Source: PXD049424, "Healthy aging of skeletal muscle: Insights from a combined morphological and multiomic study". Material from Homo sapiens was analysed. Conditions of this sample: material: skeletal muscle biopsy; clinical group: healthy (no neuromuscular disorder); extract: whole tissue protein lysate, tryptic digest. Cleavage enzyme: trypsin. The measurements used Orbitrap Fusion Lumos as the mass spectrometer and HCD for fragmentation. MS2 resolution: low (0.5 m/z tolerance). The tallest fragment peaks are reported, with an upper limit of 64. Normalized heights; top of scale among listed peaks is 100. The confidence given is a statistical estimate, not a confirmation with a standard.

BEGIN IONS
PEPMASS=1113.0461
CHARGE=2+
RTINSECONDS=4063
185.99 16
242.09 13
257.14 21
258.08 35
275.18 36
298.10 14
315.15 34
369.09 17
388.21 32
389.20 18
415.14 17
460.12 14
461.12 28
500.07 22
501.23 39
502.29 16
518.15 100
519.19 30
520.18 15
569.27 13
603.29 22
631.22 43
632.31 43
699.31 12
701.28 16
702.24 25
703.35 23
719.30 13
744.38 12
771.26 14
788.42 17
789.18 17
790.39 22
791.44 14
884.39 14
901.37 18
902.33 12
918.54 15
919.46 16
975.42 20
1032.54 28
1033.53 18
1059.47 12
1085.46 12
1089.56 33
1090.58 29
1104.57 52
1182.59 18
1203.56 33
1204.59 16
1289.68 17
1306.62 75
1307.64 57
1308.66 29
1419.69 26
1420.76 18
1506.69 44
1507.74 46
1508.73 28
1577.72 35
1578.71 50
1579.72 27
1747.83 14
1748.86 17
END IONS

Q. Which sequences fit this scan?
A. QGEYGLASICNGGGGASAMLIQK - 90%

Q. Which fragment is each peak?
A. 518.15: b5-17 | 1306.62: y14 | 1507.74: y16 iso1 | 1506.69: y16 | 631.22: b6-17 | 501.23: y4 | 275.18: y2 | 258.08: y2-17 | 1577.72: y17 | 315.15: b3 | 1203.56: y13 | 1089.56: y12 | 388.21: y3 | 519.19: b5-17 iso1 | 461.12: b4-17 | 1032.54: y11 | 1419.69: y15 | 702.24: b7-17 | 703.35: y6 | 790.39: y7 | 257.14: y2-18 | 975.42: y10 | 1033.53: y11 iso1 | 1420.76: y15 iso1 | 901.37: b9-18 or y9-17 | 788.42: b8-18 | 1748.86: y19 iso1 | 701.28: b7-18 | 919.46: b9 | 1204.59: y13 iso1 | 502.29: y4 iso1 | 185.99: b2 | 918.54: y9 | 298.10: b3-17 | 791.44: y7 iso1 | 460.12: b4-18 | 1747.83: y19 | 719.30: b7

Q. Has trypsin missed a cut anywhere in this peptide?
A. None present.